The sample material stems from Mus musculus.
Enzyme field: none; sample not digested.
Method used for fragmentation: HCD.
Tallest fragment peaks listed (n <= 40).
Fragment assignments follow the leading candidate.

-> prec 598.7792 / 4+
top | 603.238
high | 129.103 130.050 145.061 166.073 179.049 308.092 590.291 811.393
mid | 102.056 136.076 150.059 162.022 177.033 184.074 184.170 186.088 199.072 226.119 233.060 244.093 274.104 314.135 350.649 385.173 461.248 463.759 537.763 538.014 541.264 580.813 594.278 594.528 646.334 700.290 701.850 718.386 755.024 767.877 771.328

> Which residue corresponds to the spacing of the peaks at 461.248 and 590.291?
The residue mass of glutamate (E) is 129.043, which matches the gap of 129.043.

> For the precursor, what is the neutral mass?
2391.088 Da; that is (m/z − 1.00728) times 4.

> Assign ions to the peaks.
102.056 (a1); 130.050 (b1); 244.093 (internal DQ); 274.104 (internal ASD); 350.649 (b6^2); 461.248 (y4); 537.763 (y18^4); 538.014 (y18^4 13C); 541.264 (y13^3); 580.813 (y9^2); 590.291 (y5); 594.278 (precursor-H2O^4); 594.528 (precursor-NH3^4); 603.238 (b5); 646.334 (y10^2); 700.290 (b6); 701.850 (y11-NH3^2); 718.386 (y6); 755.024 (y19^3); 767.877 (y12^2); 771.328 (b7); 811.393 (y13^2)

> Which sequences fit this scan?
{"(ac)-SDSRDPASDQMKQWKEQRAS": 0.99}